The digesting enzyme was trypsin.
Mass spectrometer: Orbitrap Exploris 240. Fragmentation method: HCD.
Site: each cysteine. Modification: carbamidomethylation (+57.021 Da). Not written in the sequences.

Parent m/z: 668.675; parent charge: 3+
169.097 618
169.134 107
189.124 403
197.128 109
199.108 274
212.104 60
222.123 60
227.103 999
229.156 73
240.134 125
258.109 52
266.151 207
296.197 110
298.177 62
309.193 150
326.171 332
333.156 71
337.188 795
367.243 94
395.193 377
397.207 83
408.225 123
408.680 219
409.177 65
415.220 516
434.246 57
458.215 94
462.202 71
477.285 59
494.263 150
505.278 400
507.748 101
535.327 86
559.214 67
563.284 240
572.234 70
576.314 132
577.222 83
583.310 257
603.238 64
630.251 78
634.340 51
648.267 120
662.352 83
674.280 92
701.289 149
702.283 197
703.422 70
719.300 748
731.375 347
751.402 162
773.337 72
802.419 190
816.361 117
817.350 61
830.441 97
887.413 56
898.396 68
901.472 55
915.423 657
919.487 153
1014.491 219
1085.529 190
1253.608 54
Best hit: FGQEDAAPVVAPAPAPAPEVA
Match confidence: 0.99
Other contenders: none close
Mods: none | Elemental formula: C91H138N22O29 | Intensity explained: 59% | Measured neutral mass: 2003.003 Da | Cleavage: one end was not made by the enzyme | Order taken from the database: F1-Q3, P12-A13, P14-A15, P16-A17, P18-E19, V20-A21
Peak identities:
189.124 → y2
240.134 → internal AAP
258.109 → internal DAA
266.151 → internal PAP
296.197 → internal PVV
326.171 → internal PEV
333.156 → b3
337.188 → internal APAP
395.193 → internal PAPE
397.207 → y4-H2O
415.220 → y4
462.202 → b4
494.263 → internal PAPEV
505.278 → internal PAPAPA
535.327 → internal PVVAPA
559.214 → b5-H2O
563.284 → internal PAPAPE
577.222 → b5
583.310 → y6
630.251 → b6-H2O
648.267 → b6
701.289 → b7-H2O
719.300 → b7
751.402 → y8
816.361 → b8
898.396 → b9-NH3
901.472 → y10-H2O
915.423 → b9
919.487 → y10
1014.491 → b10
1085.529 → b11
1253.608 → b13